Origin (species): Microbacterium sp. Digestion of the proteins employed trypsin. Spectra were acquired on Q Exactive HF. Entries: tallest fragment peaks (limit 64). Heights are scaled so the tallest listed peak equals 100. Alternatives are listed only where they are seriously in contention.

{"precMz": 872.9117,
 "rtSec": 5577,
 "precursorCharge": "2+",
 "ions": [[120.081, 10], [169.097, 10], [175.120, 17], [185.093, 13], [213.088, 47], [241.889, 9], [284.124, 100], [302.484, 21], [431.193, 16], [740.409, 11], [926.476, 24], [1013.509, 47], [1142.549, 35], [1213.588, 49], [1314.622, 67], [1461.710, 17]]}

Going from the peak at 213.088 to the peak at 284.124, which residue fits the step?
Observed difference: 71.036. Matching residue: alanine (A). Residue mass: 71.037.

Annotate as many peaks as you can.
y1 = 175.120 | y6 = 740.409 | y8 = 926.476 | y9 = 1013.509 | y10 = 1142.549 | y11 = 1213.588 | y13 = 1461.710 | b2 = 213.088 | b3 = 284.124 | b4 = 431.193 | a2 = 185.093 | int PA = 169.097 | imm F = 120.081

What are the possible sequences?
DPAFTAESGEFGIFTR
Confidence: 0.99

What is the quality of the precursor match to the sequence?
Calc. m/z 872.9125, error -0.9 ppm.